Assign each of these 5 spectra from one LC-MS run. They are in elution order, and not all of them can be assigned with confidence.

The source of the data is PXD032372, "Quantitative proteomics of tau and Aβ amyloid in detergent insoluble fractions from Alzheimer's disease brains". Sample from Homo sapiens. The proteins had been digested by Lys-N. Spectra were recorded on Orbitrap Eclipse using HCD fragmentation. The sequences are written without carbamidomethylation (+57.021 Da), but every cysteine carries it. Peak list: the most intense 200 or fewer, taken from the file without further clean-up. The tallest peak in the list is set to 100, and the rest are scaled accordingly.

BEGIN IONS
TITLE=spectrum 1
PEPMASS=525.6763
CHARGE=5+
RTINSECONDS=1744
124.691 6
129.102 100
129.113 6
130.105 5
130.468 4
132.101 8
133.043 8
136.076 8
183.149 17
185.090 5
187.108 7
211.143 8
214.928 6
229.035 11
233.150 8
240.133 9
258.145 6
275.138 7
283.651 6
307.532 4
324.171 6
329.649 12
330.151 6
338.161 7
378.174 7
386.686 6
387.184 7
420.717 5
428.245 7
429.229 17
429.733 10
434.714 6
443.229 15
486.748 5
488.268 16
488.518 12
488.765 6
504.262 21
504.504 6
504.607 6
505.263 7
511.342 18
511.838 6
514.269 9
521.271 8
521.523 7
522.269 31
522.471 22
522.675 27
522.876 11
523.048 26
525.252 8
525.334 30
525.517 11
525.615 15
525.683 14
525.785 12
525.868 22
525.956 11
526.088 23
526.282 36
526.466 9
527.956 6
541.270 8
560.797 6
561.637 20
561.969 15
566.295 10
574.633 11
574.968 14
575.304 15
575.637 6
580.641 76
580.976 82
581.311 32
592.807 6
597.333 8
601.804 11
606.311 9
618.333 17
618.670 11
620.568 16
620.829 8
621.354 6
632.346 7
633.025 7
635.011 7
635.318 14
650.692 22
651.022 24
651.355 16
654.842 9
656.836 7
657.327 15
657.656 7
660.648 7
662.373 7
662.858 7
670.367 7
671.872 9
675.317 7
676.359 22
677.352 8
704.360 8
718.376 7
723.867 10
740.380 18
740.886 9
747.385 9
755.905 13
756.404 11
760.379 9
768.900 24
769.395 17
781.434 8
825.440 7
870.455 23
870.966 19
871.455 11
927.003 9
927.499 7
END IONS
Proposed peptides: {"KEEKCPLGTAPALRGTRAPSDQGKG": "90%"}
Mass error: -1.9 ppm | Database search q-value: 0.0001 | Species: Homo sapiens | Stretches of unproven order: K1-E2, K4-C5, L13-G25
Peak annotations:
129.113  imm(R)
133.043  imm(C(cam))
185.090  b3-H2O 2+
187.108  y2-NH3
240.133  b2-H2O
258.145  b2
329.649  b5-NH3 2+
330.151  b5-NH3 2+ 13C
338.161  b5 2+
378.174  b6-NH3 2+
386.686  b6 2+
387.184  b3
434.714  b7-NH3 2+
443.229  b7 2+
522.269  b9 2+
527.956  y16 3+
561.637  y17 3+
561.969  y17 3+ 13C
580.641  y18 3+
580.976  y18 3+ 13C
581.311  y18 3+ 13C2
606.311  b11 2+
618.333  y19 3+
618.670  y19 3+ 13C
650.692  y20 3+
651.022  y20 3+ 13C
651.355  y20 3+ 13C2
662.858  y13-H2O 2+
671.872  y13 2+
675.317  b5
747.385  y15-NH3 2+
755.905  y15 2+
756.404  y15 2+ 13C
870.455  y18 2+
927.003  y19 2+
927.499  y19 2+ 13C

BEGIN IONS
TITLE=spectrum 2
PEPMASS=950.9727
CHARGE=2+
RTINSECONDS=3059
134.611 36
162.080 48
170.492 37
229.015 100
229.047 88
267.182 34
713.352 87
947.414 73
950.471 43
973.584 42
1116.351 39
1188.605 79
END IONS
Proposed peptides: {"KIPHGDPQSLDPPEVSNA": "60%"}
Peak annotations:
713.352  y7
1188.605  b11

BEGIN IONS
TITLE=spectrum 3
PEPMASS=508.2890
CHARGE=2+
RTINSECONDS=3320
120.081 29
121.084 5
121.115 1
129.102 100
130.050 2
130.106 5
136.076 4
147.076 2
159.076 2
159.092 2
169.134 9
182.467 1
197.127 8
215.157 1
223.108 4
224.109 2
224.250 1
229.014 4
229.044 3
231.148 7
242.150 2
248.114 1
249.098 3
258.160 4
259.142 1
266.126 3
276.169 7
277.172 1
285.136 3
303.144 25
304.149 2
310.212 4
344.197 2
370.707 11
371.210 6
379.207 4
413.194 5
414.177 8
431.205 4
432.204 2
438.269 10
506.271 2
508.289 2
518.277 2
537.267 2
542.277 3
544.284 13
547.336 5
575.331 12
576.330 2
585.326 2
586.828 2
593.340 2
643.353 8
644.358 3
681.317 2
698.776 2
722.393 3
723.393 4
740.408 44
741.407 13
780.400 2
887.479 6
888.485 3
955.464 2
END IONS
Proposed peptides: {"KFPVIQHF": "99%"}
Mass error: -1.6 ppm | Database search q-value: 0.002 | Species: Homo sapiens | Stretches of unproven order: H7-F8
Peak annotations:
120.081  imm(F)
121.084  imm(F) 13C
169.134  internal-PV-CO
197.127  internal-PV
242.150  internal-IQ
258.160  b2-H2O
259.142  b2-NH3
266.126  internal-QH
276.169  b2
277.172  b2 13C
285.136  y2-H2O
303.144  y2
304.149  y2 13C
310.212  internal-PVI
344.197  internal-FPV
370.707  y6 2+
371.210  y6 2+ 13C
379.207  internal-IQH
413.194  y3-H2O
414.177  y3-NH3
431.205  y3
432.204  y3 13C
438.269  internal-PVIQ
508.289  parent 2+
544.284  y4
575.331  internal-PVIQH
576.330  internal-PVIQH 13C
643.353  y5
644.358  y5 13C
740.408  y6
741.407  y6 13C
887.479  y7
888.485  y7 13C

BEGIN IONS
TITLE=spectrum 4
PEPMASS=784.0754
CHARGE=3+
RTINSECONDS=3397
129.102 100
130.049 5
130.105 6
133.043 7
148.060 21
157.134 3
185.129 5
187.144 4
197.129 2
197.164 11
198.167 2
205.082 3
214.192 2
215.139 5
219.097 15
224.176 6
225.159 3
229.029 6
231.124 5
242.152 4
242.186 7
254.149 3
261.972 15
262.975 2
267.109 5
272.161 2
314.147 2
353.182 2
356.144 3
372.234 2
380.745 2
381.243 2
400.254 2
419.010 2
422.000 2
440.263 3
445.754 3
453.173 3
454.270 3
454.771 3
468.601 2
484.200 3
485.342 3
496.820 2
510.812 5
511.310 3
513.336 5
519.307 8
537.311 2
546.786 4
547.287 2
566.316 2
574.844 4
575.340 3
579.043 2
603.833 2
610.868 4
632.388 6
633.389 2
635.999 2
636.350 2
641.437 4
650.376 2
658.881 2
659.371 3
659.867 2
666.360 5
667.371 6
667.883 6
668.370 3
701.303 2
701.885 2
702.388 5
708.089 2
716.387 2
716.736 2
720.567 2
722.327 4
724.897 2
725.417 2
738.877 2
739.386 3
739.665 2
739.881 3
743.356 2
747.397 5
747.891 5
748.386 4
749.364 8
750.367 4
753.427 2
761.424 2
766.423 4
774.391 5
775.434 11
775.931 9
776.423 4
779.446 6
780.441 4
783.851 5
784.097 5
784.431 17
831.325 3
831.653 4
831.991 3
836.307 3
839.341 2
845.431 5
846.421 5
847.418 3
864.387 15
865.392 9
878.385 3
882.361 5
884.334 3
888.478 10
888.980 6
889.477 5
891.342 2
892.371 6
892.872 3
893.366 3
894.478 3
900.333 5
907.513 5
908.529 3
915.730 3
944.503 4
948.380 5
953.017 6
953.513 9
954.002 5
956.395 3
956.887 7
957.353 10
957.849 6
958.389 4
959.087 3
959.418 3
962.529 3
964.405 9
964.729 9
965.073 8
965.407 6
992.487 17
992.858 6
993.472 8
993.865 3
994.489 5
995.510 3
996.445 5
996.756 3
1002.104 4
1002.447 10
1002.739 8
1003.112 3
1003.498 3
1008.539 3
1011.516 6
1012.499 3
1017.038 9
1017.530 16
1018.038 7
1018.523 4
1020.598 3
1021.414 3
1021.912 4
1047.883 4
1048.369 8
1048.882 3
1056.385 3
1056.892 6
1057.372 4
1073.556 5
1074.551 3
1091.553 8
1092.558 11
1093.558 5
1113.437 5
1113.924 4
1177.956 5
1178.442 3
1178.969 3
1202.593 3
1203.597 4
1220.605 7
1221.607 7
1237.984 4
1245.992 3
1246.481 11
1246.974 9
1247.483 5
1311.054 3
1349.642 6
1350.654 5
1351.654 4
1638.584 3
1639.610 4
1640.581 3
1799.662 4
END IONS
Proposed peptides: {"KRLEEPEEPKVLTPEEQLAD": "90%"}
Mass error: -0.9 ppm | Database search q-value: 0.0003 | Species: Homo sapiens | Stretches of unproven order: K1-P6, P9-L12, P14-E15, A19-D20
Peak annotations:
205.082  y2
659.371  b11-H2O 2+
659.867  b11-H2O 2+ 13C
716.387  b12-NH3 2+
724.897  b12 2+
753.427  b6
766.423  b13-H2O 2+
775.434  b13 2+
775.931  b13 2+ 13C
888.478  b15 2+
888.980  b15 2+ 13C
889.477  b15 2+ 13C2
944.503  b16-NH3 2+
953.017  b16 2+
953.513  b16 2+ 13C
994.489  b8-NH3
1008.539  b17-NH3 2+
1011.516  b8
1017.038  b17 2+
1073.556  b18 2+
1091.553  b9-NH3
1092.558  b9-NH3 13C
1093.558  b9-NH3 13C2

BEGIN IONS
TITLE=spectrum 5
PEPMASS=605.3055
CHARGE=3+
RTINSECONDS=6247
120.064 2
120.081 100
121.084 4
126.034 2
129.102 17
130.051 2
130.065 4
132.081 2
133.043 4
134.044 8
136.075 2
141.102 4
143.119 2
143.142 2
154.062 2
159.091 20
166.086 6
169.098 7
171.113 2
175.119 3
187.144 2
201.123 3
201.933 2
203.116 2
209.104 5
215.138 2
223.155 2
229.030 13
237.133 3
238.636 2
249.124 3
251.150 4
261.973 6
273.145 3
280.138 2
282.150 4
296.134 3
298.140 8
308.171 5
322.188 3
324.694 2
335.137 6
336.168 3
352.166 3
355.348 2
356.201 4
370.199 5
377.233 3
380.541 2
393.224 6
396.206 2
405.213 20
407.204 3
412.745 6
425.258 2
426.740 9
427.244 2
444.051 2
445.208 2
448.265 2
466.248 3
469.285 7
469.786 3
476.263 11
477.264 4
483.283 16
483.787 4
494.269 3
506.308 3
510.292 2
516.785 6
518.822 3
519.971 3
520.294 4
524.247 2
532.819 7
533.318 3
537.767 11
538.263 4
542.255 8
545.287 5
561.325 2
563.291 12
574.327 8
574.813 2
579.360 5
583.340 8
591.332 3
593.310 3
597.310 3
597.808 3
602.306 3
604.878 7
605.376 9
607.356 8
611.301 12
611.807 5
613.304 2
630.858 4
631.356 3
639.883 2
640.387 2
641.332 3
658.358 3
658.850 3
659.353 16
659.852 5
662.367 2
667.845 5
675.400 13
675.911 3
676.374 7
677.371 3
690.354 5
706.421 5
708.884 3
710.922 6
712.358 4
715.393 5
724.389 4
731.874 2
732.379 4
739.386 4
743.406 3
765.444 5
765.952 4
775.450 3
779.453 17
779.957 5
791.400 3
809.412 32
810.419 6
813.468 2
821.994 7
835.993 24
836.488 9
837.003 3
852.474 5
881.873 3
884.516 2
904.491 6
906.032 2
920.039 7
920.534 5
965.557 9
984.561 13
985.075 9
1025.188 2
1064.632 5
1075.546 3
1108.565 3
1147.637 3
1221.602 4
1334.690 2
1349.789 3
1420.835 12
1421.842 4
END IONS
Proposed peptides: {"KGRFQDNLDFIQWF": "90%"}
Mass error: -0.0 ppm | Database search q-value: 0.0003 | Species: Homo sapiens | Stretches of unproven order: K1-D6, N7-D9
Peak annotations:
120.081  imm(F)
121.084  imm(F) 13C
159.091  imm(W)
166.086  y1
169.098  b2-NH3
352.166  y2
537.767  b9 2+
538.263  b9 2+ 13C
593.310  y4
602.306  b10-H2O 2+
611.301  b10 2+
611.807  b10 2+ 13C
667.845  b11 2+
731.874  b12 2+
732.379  b6
1221.602  b10
1334.690  b11
Probable second peptide in the scan: KLLSHCLLVTLAAHLPAEFTPAVHASLD (5+), giving y1 134.044, y5 542.255, b5 579.360, y7 712.358, y8 809.412, b7 852.474, b8 965.557, b9 1064.632, b12 1349.789, b13 1420.835